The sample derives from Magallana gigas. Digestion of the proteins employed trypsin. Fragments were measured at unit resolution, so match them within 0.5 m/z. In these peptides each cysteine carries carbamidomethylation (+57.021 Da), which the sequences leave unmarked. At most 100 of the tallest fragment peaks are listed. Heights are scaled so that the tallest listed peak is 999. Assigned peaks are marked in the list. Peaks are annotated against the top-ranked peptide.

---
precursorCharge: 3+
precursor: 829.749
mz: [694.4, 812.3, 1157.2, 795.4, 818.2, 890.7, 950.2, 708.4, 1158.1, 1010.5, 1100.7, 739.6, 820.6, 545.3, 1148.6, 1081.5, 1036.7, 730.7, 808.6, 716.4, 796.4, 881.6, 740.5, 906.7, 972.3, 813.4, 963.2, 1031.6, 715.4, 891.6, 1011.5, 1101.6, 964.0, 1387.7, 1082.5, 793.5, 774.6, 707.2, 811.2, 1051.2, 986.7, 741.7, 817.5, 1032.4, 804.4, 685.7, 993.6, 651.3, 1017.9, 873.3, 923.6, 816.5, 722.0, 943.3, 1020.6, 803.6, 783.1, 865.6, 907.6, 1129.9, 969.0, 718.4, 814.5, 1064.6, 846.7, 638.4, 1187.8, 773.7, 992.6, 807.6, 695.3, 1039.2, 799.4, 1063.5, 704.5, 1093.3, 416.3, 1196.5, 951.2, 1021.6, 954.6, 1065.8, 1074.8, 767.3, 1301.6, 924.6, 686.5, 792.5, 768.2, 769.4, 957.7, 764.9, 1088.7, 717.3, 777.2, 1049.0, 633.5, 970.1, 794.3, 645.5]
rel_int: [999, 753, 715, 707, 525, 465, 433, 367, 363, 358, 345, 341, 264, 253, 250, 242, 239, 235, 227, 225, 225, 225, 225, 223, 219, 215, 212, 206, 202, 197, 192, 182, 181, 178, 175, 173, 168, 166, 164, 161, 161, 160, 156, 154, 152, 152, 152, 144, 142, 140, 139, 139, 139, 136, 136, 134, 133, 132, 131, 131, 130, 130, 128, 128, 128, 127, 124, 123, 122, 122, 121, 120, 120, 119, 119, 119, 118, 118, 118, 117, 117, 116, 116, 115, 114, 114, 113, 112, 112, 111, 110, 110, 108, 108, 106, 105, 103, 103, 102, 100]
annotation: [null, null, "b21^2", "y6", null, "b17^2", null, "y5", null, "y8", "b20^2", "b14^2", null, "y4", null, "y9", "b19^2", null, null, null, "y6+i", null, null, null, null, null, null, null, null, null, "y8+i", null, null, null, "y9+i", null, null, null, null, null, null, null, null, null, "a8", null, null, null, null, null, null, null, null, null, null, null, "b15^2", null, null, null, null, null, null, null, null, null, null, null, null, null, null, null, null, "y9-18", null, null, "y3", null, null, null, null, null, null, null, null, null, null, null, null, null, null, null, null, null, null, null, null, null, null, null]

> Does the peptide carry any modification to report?
None to report.

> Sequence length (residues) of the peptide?
Length: 22 residues.

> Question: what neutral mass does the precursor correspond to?
Taking the proton mass 1.00728 off the m/z and then multiplying by 3 gives 2486.225 Da.

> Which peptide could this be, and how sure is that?
KLGTDESTFNSLLASQSYEQLR (prob. 0.99)

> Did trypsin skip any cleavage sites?
The chain stayed uncut after K1, which makes 1.

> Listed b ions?
b14, b15, b17, b19, b20 and b21.